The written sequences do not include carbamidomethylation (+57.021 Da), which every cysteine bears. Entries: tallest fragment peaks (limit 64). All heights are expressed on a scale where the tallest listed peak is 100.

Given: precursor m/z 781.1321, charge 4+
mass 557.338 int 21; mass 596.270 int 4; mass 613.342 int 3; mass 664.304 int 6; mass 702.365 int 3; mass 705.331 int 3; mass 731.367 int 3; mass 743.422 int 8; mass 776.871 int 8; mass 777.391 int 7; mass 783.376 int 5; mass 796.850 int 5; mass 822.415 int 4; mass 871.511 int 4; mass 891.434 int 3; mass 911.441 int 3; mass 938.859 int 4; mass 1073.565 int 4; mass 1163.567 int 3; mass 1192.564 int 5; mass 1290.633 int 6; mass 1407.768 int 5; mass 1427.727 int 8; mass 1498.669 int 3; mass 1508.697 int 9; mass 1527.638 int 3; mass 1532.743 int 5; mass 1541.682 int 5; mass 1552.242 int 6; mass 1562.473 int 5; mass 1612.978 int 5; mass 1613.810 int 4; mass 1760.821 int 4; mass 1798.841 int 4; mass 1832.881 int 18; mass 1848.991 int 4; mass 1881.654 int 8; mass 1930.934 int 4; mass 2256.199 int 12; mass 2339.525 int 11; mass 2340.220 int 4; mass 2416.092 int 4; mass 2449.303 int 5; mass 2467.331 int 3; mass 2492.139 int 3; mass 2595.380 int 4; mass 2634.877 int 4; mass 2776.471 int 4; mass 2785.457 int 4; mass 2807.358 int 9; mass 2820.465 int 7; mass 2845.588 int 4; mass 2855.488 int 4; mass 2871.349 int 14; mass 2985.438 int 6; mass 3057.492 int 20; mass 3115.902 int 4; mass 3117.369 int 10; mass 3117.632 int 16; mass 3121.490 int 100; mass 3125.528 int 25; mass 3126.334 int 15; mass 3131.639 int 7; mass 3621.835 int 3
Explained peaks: 557.338: y5; 743.422: y6; 871.511: y7; 1073.565: y9; 1427.727: y12; 1613.810: y13; 1760.821: y14; 1930.934: y16; 2871.349: y23; 664.304: b5; 777.391: b6; 1290.633: b10; 1508.697: b12; 2807.358: y23-CH4SO; 776.871: parent-NH3(4+); 3121.490: parent
Candidate: HLSYYIYNHVAM[Oxidation]WPEQSDKWPVSVR
Probability: 0.99
Close rivals: none in contention
Modified residues: oxidation on M12
Molecular formula: C145H205N37O39S
Precursor error: +2.5 ppm
Bonds covered: 12 of 24
Protein: Leucine--tRNA ligase, cytoplasmic (Lars1, Q8BMJ2)
Protein positions: 683-707
Neutral mass: 3120.499 Da

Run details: Sample source (organism): Mus musculus. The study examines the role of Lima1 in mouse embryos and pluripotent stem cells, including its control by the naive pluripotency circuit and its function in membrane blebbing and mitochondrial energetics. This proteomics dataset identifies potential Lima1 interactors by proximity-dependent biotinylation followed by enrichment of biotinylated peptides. The peptides result from digestion with trypsin. Measurements were performed with timsTOF Pro as the instrument. Processing: isotope clusters collapsed and converted to charge 1; other peaks left as measured.